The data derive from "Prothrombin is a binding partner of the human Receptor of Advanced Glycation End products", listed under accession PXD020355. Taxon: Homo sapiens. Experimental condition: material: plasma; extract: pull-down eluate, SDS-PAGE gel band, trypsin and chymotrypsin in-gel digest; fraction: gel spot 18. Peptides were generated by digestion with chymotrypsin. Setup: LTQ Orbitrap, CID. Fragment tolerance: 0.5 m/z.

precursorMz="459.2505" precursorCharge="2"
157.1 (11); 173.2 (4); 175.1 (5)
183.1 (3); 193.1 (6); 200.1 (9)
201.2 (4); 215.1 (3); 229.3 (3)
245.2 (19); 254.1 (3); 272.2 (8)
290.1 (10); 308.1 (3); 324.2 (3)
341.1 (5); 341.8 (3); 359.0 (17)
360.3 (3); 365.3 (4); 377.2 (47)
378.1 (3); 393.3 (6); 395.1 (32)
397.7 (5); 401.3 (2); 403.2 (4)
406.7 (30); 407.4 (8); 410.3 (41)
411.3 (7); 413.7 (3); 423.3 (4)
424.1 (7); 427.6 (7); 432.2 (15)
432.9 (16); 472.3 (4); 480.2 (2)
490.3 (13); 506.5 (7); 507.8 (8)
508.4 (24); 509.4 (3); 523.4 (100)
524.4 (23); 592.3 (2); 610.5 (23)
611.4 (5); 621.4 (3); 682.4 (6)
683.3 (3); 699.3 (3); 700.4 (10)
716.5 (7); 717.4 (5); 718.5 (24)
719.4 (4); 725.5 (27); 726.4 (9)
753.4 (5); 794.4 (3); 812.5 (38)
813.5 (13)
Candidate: KAPILSDSS
Reliability: 0.99
PTMs: none; Calculated monoisotopic mass: 916.4866 Da; Matched intensity: 65%; Bond coverage: 7 of 8; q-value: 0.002; Source protein: Serine protease 1 (PRSS1, P00760); Residues: 162-170; Species: Bos taurus; Order taken from the database: K1-A2
Labelled peaks:
- 175.1: y2-18
- 183.1: b2-17
- 193.1: y2
- 200.1: b2
- 290.1: y3-18
- 308.1: y3
- 393.3: b4-17
- 395.1: y4
- 406.7: b8(2+)
- 410.3: b4
- 411.3: b4 13C
- 490.3: y5-18
- 506.5: b5-17
- 508.4: y5
- 509.4: y5 13C
- 523.4: b5
- 524.4: b5 13C
- 592.3: b6-18
- 610.5: b6
- 611.4: b6 13C
- 621.4: y6
- 700.4: y7-18
- 718.5: y7
- 719.4: y7 13C
- 725.5: b7
- 726.4: b7 13C
- 794.4: b8-18
- 812.5: b8
- 813.5: b8 13C